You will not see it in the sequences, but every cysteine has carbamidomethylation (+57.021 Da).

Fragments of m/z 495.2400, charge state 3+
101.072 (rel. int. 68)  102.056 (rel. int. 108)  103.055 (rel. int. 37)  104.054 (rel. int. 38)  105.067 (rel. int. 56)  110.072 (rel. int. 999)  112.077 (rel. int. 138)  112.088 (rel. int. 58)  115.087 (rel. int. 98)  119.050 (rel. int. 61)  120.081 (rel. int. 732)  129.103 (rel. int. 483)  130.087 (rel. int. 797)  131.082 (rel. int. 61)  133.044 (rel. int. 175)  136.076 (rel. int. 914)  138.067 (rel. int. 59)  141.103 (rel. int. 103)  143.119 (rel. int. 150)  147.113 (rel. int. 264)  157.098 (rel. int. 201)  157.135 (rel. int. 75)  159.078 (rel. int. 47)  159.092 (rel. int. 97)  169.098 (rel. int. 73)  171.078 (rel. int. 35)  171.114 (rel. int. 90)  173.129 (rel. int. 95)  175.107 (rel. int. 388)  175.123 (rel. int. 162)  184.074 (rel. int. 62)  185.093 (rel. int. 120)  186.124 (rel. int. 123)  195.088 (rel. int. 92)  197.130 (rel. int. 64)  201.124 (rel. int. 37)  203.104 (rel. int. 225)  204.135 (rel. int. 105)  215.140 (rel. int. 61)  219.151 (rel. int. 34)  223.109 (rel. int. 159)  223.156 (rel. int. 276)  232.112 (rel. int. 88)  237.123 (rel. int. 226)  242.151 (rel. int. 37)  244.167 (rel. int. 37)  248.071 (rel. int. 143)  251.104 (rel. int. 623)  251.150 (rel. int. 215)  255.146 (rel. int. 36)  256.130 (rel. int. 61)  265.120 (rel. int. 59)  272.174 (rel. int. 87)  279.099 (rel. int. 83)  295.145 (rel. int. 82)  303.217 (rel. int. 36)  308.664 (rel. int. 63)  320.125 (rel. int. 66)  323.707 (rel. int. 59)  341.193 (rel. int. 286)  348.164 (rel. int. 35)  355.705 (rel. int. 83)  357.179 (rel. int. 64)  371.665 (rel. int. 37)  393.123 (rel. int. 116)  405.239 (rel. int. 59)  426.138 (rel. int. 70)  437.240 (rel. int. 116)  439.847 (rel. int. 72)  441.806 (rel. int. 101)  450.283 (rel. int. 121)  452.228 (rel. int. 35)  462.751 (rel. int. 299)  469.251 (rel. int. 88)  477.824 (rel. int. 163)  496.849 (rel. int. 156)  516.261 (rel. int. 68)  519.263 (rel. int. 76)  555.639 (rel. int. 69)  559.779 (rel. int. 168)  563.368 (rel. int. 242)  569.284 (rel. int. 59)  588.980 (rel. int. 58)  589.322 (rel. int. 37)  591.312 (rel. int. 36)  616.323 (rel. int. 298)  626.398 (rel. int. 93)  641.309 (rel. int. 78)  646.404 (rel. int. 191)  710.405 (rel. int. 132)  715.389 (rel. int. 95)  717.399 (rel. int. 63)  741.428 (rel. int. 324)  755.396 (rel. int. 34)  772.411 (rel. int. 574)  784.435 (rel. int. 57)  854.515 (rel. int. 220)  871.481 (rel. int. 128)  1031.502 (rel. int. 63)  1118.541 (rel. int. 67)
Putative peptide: TTYSCVGVFQHGK - 99%
Modified residues: only the fixed ones
Monoisotopic mass: 1482.6925 Da
Precursor error: +3.8 ppm
Share of listed intensity explained: 59%
Cleavages seen: 11 of 12
Precursor neutral mass: 1482.698 Da
Residues the ladder does not order: none
Explained peaks:
110.072 immonium H
136.076 immonium Y
130.087 y1-NH3
120.081 immonium F
251.104 int(YS)
772.411 y7
129.103 y1-H2O
175.107 a2
616.323 y5
341.193 y3
147.113 y1
237.123 int(TY-CO)
203.104 b2
157.098 int(VG)
133.044 immonium C(cam)
559.779 y10(2+)
223.109 int(YS-CO)
248.071 int(SC)
871.481 y8
186.124 y2-H2O
185.093 b2-H2O
204.135 y2
715.389 y6
195.088 int(HG)
469.251 y4
641.309 y11(2+)
516.261 y9(2+)
101.072 immonium Q
1118.541 y10
308.664 y5(2+)
1031.502 y9
265.120 int(TY)
452.228 y4-NH3
755.396 y7-NH3

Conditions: The sample analysed here came from Homo sapiens. Sample details: material: cells; extract: HLA class I bound peptides (immunoprecipitation); fraction: SCX fraction 3. Note that fragmentation was by HCD.